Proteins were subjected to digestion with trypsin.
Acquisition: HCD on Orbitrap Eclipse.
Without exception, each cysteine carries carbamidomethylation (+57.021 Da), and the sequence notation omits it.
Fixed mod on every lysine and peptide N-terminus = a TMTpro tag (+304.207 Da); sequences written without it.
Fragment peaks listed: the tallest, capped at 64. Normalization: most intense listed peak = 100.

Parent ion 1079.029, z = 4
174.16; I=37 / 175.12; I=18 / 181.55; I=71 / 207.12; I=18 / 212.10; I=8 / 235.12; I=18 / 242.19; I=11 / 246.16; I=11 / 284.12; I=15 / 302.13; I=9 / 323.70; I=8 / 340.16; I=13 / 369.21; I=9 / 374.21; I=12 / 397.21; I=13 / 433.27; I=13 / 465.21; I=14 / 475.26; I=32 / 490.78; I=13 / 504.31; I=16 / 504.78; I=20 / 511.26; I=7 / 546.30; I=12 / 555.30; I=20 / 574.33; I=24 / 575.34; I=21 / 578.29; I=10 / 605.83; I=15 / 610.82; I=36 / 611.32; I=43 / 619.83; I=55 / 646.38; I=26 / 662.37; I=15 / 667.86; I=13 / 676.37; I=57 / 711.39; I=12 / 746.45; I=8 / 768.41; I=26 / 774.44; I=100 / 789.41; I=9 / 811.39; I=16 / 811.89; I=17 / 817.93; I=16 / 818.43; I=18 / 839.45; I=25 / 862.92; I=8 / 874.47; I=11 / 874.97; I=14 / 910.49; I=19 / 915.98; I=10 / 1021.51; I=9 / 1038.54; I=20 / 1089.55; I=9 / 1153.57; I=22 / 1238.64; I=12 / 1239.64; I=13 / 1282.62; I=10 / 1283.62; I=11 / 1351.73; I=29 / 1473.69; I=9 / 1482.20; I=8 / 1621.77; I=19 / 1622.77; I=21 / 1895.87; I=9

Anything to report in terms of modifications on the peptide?
No, nothing to report.

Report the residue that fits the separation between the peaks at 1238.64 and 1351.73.
The gap amounts to 113.09; the matching residue is leucine or isoleucine (L/I) at residue mass 113.08.

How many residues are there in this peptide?
39 residues long.

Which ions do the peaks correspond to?
m/z 175.12: y1
m/z 207.12: internal-PH-CO
m/z 212.10: internal-PN
m/z 235.12: internal-PH
m/z 246.16: y2
m/z 284.12: internal-PEG
m/z 302.13: internal-TAE
m/z 340.16: internal-PNQ
m/z 374.21: y3
m/z 397.21: internal-IPEG
m/z 433.27: b1
m/z 465.21: internal-PHTE
m/z 475.26: y4
m/z 504.31: b2
m/z 504.78: b7^2
m/z 511.26: y10-NH3^2
m/z 546.30: b8-H2O^2
m/z 555.30: b8^2
m/z 574.33: y5
m/z 575.34: b3
m/z 578.29: internal-PHTEI
m/z 610.82: b9-H2O^2
m/z 611.32: b9-H2O^2+i
m/z 619.83: b9^2
m/z 646.38: b4
m/z 676.37: b10^2
m/z 711.39: y6
m/z 746.45: a5
m/z 768.41: y7
m/z 774.44: b5
m/z 789.41: b12^2
m/z 811.39: y15^2
m/z 811.89: y15^2+i
m/z 817.93: b13^2
m/z 818.43: b13^2+i
m/z 839.45: y8
m/z 874.47: b14^2
m/z 874.97: b14^2+i
m/z 910.49: y9
m/z 915.98: b15-H2O^2
m/z 1021.51: y10-NH3
m/z 1038.54: y10
m/z 1089.55: b18^2
m/z 1153.57: y11
m/z 1238.64: b9
m/z 1239.64: b9+i
m/z 1282.62: y12
m/z 1283.62: y12+i
m/z 1351.73: b10
m/z 1621.77: y15
m/z 1622.77: y15+i

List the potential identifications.
1) QAAAQPHTEIPEGITAEEAGIGDTPNQEDQAAGHVTQAR, probability 99%

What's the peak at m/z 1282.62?
m/z 1282.62 is y12: the last 12 residues (EDQAAGHVTQAR), charge 1+.